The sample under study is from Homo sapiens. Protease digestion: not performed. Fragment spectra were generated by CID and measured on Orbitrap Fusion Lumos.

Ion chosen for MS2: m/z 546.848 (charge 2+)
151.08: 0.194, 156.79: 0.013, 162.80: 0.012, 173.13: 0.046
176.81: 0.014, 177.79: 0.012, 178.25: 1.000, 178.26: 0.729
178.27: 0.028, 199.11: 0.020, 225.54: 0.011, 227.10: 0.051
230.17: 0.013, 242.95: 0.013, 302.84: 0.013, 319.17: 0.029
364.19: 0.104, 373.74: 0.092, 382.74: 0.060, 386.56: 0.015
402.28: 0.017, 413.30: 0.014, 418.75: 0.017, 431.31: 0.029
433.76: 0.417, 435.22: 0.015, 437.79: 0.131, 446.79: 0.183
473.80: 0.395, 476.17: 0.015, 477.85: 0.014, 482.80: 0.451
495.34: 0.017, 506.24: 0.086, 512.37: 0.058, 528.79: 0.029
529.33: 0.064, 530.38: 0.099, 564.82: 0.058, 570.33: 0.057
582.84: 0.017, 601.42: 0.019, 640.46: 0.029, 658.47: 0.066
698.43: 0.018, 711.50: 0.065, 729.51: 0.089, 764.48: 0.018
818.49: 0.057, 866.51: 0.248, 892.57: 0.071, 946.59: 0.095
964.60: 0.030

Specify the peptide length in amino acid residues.
9 residues.

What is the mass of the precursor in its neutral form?
The value is 1091.681 Da, the product of (m/z − 1.00728) and 2.

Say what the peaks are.
mz,ion
431.31,y3+
530.38,y4+
658.47,y5+
729.51,y6+
892.57,y7+
446.79,y7++
364.19,b3+
435.22,b4+
818.49,b7+
946.59,b8+
473.80,b8++
512.37,y4-H2O+
173.13,a2+

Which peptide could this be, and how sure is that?
* SLYAKVRKK [99%]

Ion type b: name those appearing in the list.
b3, b4, b7 and b8.

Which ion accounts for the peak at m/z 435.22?
m/z 435.22, ion b4+, the first 4 residues (SLYA), charge 1+.

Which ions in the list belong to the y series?
y3, y4, y5, y6 and y7.

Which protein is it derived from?
Tensin-3 (TNS3, Q68CZ2), residues 352 to 360.